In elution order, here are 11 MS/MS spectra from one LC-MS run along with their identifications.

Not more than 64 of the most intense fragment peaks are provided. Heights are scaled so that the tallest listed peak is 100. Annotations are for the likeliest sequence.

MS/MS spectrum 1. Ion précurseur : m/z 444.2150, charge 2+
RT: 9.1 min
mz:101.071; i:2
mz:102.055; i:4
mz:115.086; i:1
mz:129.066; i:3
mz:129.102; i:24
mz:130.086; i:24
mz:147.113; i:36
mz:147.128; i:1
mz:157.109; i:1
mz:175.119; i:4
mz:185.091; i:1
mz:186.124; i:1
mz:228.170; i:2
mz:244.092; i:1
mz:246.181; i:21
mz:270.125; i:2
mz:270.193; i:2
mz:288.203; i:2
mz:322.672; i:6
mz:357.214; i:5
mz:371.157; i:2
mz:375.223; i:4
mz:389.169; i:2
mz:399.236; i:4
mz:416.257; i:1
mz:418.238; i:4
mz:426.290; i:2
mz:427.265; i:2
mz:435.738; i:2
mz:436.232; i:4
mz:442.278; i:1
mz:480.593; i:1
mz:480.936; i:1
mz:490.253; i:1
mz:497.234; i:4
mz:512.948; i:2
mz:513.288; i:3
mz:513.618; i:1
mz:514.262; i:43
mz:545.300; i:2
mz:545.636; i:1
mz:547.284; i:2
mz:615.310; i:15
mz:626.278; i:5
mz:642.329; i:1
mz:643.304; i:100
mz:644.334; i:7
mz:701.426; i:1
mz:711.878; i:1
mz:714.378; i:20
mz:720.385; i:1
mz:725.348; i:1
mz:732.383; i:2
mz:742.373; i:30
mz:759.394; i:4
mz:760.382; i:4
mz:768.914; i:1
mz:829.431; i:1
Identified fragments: 175.12 y1, 418.24 y4, 547.28 y5, 644.33 y6, 322.67 y6++, 129.07 b2, 244.09 b3, 157.11 y1-H2O, 101.07 a2, 102.06 immonium E
Peptide matches:
- GADPESVGR 90%
Formula: C35H58N12O15
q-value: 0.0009

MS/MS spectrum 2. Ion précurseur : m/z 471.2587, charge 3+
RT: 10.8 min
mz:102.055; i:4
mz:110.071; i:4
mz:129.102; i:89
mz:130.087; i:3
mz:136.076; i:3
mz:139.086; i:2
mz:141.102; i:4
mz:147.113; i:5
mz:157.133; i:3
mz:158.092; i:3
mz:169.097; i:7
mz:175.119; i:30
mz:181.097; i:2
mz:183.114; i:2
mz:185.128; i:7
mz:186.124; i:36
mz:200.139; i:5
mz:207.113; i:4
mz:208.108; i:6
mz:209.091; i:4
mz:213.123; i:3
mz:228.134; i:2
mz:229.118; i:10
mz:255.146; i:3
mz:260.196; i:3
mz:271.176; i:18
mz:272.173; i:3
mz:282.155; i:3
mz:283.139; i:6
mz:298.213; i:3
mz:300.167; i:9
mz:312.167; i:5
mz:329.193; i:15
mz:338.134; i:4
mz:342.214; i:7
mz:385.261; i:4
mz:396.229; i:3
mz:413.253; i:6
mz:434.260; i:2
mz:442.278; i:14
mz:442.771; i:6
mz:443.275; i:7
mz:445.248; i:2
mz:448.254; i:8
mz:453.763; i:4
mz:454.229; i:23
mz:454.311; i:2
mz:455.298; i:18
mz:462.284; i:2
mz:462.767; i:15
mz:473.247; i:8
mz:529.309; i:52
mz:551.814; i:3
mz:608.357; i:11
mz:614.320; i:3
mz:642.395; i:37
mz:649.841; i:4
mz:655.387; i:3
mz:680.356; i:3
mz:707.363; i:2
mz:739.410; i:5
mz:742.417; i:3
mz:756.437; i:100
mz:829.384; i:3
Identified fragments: 147.11 y1, 680.36 y5, 614.32 y9++, 649.84 y10++, 185.13 b2, 129.10 y1-H2O, 130.09 y1-NH3, 157.13 a2, 102.06 immonium E, 136.08 immonium Y
Peptide matches:
- LAKQQYEEFKK 90%
Formula: C65H102N16O19
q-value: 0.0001
Likely interfering peptide: GKNLSIGPR (2+, m/z 471.28): 175.12 y1, 186.12 b2, 272.17 y2, 300.17 b3, 329.19 y3, 413.25 b4, 442.28 y4, 529.31 y5, 642.40 y6, 756.44 y7

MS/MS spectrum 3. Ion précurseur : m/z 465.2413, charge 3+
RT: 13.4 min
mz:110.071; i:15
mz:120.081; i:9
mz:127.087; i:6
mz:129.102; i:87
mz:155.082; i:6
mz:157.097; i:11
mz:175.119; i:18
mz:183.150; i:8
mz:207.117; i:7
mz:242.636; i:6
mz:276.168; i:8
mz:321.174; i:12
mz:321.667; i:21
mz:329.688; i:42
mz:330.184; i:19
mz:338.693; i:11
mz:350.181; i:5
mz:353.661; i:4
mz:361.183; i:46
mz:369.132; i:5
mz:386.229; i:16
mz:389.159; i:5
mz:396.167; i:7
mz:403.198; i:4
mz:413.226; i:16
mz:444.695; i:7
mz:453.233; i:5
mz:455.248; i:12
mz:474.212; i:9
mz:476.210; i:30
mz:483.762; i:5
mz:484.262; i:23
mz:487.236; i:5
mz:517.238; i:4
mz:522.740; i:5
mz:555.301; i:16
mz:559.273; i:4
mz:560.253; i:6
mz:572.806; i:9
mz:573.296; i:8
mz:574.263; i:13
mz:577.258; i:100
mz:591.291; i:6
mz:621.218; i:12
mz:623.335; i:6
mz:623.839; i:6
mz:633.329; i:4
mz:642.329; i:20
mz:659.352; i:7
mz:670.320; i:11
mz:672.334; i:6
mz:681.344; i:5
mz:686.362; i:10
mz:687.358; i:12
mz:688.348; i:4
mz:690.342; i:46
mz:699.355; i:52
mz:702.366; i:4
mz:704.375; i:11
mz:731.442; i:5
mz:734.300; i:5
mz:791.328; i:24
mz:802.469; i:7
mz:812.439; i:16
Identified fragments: 175.12 y1, 361.18 y3, 476.21 y4, 577.26 y5, 690.34 y6, 633.33 y11++, 591.29 b5, 704.38 b6, 672.33 y6-H2O, 403.20 b3-NH3, 517.24 b4-NH3, 574.26 b5-NH3, 686.36 b6-H2O
Peptide matches:
- QYKNGIITDGER 99%
Formula: C59H96N18O21
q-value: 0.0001
Likely interfering peptide: GVCQHHDLGPLGSAAHTR (4+, m/z 464.73): 157.10 b2, 276.17 y2, 413.23 y3, 484.26 y4, 555.30 y5, 642.33 y6, 699.36 y7, 812.44 y8

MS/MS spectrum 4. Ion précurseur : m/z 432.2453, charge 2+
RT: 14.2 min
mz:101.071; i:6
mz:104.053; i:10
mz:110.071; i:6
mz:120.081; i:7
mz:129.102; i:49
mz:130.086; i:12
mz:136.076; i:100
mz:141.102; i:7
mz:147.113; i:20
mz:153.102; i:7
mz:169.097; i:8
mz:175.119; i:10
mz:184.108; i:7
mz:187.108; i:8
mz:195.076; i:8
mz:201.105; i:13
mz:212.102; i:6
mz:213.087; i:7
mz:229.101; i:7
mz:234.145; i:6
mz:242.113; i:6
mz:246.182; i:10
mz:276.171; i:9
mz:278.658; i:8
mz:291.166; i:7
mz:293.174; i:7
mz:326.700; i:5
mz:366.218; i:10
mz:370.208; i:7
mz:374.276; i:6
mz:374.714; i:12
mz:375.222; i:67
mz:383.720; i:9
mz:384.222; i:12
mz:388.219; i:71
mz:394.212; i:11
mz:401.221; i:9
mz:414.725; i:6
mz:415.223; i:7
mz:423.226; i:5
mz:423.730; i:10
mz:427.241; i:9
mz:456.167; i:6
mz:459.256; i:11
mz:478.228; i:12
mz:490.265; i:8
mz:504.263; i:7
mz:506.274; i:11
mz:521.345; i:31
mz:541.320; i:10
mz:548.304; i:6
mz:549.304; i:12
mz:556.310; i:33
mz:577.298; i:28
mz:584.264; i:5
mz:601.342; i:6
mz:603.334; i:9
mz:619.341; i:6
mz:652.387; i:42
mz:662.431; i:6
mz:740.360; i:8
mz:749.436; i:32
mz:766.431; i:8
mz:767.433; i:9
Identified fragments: 147.11 y1, 246.18 y2, 374.28 y3, 521.35 y4, 652.39 y5, 326.70 y5++, 749.44 y6, 375.22 y6++, 212.10 b2, 129.10 y1-H2O, 130.09 y1-NH3, 195.08 b2-NH3, 184.11 a2, 423.73 precursor-NH3++, 504.26 int. PMFK, 603.33 int. PMFKV, 104.05 immonium M, 120.08 immonium F
Peptide matches:
- NPMFKVK 99%
Formula: C40H66N10O9S
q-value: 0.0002
Likely interfering peptide: KYADVYPAPGSK (3+, m/z 432.56): 234.15 y2, 291.17 y3, 388.22 y4, 459.26 y5, 478.23 b4, 556.31 y6, 577.30 b5, 740.36 b6

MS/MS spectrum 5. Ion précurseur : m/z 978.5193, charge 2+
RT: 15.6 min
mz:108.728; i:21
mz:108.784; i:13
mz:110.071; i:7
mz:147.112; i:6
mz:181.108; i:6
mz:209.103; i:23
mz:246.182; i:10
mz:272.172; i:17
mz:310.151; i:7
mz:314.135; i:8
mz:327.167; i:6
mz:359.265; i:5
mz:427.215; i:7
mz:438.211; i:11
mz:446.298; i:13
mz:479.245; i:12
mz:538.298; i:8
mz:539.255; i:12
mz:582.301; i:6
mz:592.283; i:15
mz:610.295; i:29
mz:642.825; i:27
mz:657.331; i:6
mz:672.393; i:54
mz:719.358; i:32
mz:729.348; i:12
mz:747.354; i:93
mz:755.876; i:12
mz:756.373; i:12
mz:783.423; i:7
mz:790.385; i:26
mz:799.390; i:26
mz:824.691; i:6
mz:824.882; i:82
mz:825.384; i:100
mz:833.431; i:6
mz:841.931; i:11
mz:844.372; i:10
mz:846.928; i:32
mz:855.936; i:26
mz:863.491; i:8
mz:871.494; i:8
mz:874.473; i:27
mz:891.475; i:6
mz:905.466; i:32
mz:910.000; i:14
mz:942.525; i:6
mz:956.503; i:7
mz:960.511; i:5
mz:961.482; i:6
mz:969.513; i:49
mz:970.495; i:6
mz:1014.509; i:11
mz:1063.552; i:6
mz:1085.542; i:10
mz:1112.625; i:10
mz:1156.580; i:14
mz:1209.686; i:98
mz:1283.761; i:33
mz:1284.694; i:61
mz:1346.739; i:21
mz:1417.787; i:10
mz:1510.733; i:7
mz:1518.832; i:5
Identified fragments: 147.11 y1, 246.18 y2, 359.27 y3, 446.30 y4, 672.39 y6, 871.49 y8, 942.53 y9, 1112.63 y11, 1209.69 y12, 1346.74 y13, 1417.79 y14, 1518.83 y15, 874.47 y17++, 910.00 y18++, 209.10 b2, 310.15 b3, 438.21 b4, 539.26 b5, 610.30 b6, 747.35 b7, 1014.51 b10, 1085.54 b11, 1156.58 b12, 642.83 b13++, 1510.73 b15, 755.88 b15++, 799.39 b16++, 855.94 b17++, 905.47 b18++, 783.42 y7-NH3, 592.28 b6-H2O, 729.35 b7-H2O, 790.39 b16-H2O++, 846.93 b17-H2O++, 181.11 a2, 582.30 a6, 719.36 a7, 969.51 precursor-H2O++, 314.14 int. PES, 538.30 int. PGLAAQ, 110.07 immonium H, 756.37 b15++ isotope
Peptide matches:
- HATQTAHPGLAAQPESIVK 99%
Formula: C85H138N26O27
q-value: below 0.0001

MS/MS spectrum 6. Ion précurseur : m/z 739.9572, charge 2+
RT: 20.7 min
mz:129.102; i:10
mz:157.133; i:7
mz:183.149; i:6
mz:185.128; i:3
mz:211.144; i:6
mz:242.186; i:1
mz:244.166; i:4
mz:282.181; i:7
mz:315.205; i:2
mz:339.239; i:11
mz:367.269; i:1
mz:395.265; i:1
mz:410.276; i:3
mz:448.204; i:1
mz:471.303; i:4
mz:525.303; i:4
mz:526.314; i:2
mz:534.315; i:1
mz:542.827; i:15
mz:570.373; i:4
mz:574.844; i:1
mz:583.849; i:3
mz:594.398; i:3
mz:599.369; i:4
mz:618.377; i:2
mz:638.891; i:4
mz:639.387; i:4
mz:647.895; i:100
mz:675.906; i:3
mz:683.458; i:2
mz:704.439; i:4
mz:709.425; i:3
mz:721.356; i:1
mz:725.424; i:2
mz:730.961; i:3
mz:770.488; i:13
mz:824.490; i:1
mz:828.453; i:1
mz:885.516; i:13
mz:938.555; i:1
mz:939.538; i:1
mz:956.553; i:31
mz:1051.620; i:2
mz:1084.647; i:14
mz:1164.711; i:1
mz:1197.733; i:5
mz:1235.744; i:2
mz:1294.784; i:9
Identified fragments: 244.17 y2, 315.21 y3, 471.30 y4, 570.37 y5, 683.46 y6, 770.49 y7, 885.52 y8, 956.55 y9, 1084.65 y10, 542.83 y10++, 1197.73 y11, 599.37 y11++, 1294.78 y12, 647.90 y12++, 704.44 y13++, 185.13 b2, 282.18 b3, 395.27 b4, 594.40 b6, 709.43 b7, 1164.71 b11, 1235.74 b12, 618.38 b12++, 129.10 y1-H2O, 534.32 y10-NH3++, 638.89 y12-H2O++, 639.39 y12-NH3++, 157.13 a2, 367.27 a4, 183.15 int. LP-CO, 211.14 int. LP, 242.19 int. LK, 339.24 int. PLK, 410.28 int. PLKA, 525.30 int. PLKAD
Peptide matches:
- ALPLKADSIVRAPK 99%
Formula: C67H119N19O18
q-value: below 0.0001

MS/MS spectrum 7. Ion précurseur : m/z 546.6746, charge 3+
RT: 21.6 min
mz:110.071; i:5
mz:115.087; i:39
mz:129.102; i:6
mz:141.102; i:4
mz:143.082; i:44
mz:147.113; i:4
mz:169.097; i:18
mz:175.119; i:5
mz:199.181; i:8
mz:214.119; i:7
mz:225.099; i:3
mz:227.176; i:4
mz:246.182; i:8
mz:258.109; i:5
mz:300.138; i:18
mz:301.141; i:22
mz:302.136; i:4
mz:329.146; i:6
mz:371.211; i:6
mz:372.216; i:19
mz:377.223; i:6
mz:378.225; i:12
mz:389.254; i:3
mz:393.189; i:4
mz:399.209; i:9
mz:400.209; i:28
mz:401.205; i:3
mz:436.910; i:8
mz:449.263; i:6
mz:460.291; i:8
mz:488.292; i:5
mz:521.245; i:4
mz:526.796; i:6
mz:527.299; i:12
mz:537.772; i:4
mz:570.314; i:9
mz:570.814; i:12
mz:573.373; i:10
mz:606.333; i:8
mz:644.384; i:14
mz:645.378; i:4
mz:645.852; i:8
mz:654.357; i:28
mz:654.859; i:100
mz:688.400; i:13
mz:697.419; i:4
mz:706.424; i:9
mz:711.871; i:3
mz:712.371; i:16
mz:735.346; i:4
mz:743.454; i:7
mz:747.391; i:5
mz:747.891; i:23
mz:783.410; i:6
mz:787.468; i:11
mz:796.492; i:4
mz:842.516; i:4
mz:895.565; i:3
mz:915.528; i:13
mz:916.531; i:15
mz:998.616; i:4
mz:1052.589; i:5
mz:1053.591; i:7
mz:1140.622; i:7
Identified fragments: 175.12 y1, 488.29 y4, 644.38 y6, 743.45 y7, 842.52 y8, 998.62 y10, 706.42 y14++, 227.18 b2, 697.42 b7, 796.49 b8, 895.57 b9, 199.18 a2
Peptide matches:
- LLEGKVGVVVGVANKR 90%
Formula: C73H132N22O20
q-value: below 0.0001
Likely interfering peptide: AAADPASHQVDIALTR (3+, m/z 545.95): 143.08 b2, 214.12 b3, 329.15 b4, 389.25 y3, 460.29 y4, 573.37 y5, 688.40 y6, 787.47 y7, 915.53 y8, 1052.59 y9

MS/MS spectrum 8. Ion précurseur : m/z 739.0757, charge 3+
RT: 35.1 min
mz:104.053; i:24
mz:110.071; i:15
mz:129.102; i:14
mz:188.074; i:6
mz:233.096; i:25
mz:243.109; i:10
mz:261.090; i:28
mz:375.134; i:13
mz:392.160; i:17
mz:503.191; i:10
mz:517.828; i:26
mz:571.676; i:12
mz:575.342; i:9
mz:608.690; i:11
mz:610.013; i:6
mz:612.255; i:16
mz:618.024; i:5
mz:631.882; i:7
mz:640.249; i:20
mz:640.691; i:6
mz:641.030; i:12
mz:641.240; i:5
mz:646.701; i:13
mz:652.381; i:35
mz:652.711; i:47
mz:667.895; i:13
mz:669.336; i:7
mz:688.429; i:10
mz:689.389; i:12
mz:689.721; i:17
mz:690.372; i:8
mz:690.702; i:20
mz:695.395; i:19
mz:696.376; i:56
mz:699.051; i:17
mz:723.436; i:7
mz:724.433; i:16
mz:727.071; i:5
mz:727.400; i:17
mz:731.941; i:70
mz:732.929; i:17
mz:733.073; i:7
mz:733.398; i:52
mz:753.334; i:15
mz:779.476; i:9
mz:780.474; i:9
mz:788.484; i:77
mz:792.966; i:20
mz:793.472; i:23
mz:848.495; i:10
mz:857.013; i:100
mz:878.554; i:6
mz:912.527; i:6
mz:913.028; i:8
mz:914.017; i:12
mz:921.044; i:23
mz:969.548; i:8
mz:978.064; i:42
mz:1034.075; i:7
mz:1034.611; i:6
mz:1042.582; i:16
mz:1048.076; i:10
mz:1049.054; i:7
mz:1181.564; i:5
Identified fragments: 779.48 y6, 878.55 y7, 517.83 y8++, 575.34 y9++, 631.88 y10++, 688.43 y11++, 731.94 y12++, 788.48 y13++, 857.01 y14++, 921.04 y15++, 978.06 y16++, 652.38 y16+++, 1042.58 y17++, 695.40 y17+++, 261.09 b2, 375.13 b3, 503.19 b4, 640.25 b5, 753.33 b6, 1181.56 b10, 669.34 b11++, 129.10 y1-H2O, 848.50 y14-NH3++, 912.53 y15-NH3++, 969.55 y16-NH3++, 1034.08 y17-NH3++, 233.10 a2, 612.26 a5, 733.07 precursor-H2O+++, 733.40 precursor-NH3+++, 243.11 int. NQ, 104.05 immonium M, 110.07 immonium H, 652.71 y16+++ isotope, 913.03 y15-NH3++ isotope
Peptide matches:
- MENQHLSLLDRVYTVLRK 99%
Formula: C97H163N29O28S
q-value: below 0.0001

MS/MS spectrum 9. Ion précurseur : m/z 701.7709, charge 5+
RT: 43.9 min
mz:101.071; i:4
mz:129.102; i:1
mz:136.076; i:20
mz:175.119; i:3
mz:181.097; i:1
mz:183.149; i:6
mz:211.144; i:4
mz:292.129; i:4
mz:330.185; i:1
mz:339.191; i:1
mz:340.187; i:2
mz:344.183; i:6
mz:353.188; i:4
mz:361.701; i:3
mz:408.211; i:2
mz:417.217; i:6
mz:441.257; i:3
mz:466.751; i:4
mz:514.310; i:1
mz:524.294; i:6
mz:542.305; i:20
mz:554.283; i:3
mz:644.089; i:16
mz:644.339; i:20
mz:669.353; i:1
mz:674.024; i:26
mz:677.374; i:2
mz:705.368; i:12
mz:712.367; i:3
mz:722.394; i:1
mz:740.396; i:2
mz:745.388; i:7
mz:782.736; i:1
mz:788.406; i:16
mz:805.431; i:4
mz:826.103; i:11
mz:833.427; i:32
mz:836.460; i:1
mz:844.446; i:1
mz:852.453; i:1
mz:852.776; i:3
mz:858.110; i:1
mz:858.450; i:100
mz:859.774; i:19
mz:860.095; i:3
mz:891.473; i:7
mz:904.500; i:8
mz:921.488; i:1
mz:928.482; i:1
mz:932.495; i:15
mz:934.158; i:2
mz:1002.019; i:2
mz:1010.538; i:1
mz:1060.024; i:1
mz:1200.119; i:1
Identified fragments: 175.12 y1, 921.49 y7, 740.40 y12++, 1010.54 y17++, 674.02 y17+++, 712.37 y18+++, 745.39 y19+++, 788.41 y20+++, 826.10 y21+++, 858.45 y22+++, 891.47 y23+++, 934.16 y24+++, 441.26 b5, 542.31 b6, 705.37 b7, 353.19 b7++, 833.43 b8, 417.22 b8++, 932.50 b9, 466.75 b9++, 1002.02 y17-NH3++, 524.29 b6-H2O, 344.18 b7-H2O++, 408.21 b8-H2O++, 514.31 a6, 677.37 a7, 805.43 a8, 904.50 a9, 183.15 int. PL-CO, 211.14 int. PL, 292.13 int. YQ, 340.19 int. PLE, 554.28 int. PLEVD, 101.07 immonium Q, 136.08 immonium Y
Peptide matches:
- RVGGATYQVPLEVDPARSESLAMRWIVNYAR 90%
Formula: C155H246N46O45S
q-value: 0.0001

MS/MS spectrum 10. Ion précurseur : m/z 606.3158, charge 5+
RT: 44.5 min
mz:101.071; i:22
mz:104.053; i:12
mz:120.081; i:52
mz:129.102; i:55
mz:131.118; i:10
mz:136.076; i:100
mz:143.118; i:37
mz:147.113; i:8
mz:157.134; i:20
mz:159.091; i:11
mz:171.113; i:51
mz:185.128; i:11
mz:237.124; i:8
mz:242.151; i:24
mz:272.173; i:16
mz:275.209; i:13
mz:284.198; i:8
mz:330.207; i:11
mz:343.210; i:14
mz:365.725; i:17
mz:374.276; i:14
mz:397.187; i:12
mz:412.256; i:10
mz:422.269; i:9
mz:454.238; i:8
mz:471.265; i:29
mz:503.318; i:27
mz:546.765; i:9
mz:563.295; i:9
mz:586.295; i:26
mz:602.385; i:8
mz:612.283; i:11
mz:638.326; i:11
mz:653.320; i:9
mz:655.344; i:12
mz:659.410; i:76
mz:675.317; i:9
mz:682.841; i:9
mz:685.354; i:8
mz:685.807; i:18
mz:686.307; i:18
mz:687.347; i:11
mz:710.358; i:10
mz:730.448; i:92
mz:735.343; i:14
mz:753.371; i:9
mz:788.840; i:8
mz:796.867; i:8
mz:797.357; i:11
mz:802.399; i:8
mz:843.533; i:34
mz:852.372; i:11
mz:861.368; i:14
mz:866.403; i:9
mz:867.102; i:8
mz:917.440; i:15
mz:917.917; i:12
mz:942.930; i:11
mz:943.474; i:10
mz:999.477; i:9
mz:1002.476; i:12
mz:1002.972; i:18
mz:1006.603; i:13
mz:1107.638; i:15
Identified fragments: 147.11 y1, 275.21 y2, 374.28 y3, 503.32 y4, 602.39 y5, 659.41 y6, 330.21 y6++, 730.45 y7, 365.73 y7++, 843.53 y8, 422.27 y8++, 1006.60 y9, 1107.64 y10, 171.11 b2, 284.20 b3, 412.26 b4, 655.34 b6, 802.40 b7, 917.44 b8, 129.10 y1-H2O, 1002.48 b17-H2O++, 1002.97 b17-NH3++, 143.12 a2, 157.13 int. AL-CO, 185.13 int. AL, 242.15 int. LQ, 101.07 immonium Q, 104.05 immonium M, 120.08 immonium F, 136.08 immonium Y, 159.09 immonium W
Peptide matches:
- VALQQDFDIIHAHDWMTYLAGVEVKK 99%
Formula: C139H211N35O39S
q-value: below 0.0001

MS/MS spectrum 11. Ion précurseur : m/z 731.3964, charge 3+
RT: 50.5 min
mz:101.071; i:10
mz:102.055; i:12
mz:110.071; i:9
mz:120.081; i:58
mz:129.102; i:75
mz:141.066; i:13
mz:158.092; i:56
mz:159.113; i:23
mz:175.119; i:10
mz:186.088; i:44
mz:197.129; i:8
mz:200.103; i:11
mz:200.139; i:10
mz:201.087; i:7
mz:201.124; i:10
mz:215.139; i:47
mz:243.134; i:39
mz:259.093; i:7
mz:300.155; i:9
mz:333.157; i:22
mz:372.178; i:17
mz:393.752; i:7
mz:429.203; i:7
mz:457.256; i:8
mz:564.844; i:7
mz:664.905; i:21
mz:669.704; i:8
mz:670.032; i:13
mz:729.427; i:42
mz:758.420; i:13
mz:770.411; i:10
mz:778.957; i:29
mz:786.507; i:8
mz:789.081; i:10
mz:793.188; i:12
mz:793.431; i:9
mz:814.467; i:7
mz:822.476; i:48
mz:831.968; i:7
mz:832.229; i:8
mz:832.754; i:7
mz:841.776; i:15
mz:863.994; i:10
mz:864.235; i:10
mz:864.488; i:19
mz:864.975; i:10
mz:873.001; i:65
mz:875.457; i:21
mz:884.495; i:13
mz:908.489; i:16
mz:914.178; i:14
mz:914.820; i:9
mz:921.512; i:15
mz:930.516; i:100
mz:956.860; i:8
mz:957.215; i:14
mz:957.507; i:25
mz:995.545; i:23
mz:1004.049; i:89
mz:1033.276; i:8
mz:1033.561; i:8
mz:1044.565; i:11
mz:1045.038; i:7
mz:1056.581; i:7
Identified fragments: 175.12 y1, 393.75 y7++, 564.84 y10++, 664.91 y12++, 729.43 y13++, 778.96 y14++, 822.48 y15++, 873.00 y16++, 930.52 y17++, 1004.05 y18++, 669.70 y18+++, 186.09 b2, 333.16 b3, 884.50 y8-NH3, 863.99 y16-H2O++, 864.49 y16-NH3++, 921.51 y17-H2O++, 995.55 y18-NH3++, 158.09 a2, 201.12 int. TV, 102.06 immonium E, 120.08 immonium F
Peptide matches:
- NAFDTSVETVVKDSLRALAR 99%
Formula: C94H158N28O32
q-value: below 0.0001

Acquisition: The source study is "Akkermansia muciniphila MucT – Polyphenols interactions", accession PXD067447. The sample analysed here came from Akkermansia muciniphila ATCC BAA-835. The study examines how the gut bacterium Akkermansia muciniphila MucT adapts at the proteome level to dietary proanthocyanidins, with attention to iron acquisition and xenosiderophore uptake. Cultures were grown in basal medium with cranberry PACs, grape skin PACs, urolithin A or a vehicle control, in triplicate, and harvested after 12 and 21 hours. Experimental condition: strain: MucT (ATCC BAA-835); material: cells; medium: basal medium; treatment: vehicle control; time: 12 h. The protease here was trypsin. Spectra were recorded on Orbitrap Exploris 480 using HCD fragmentation.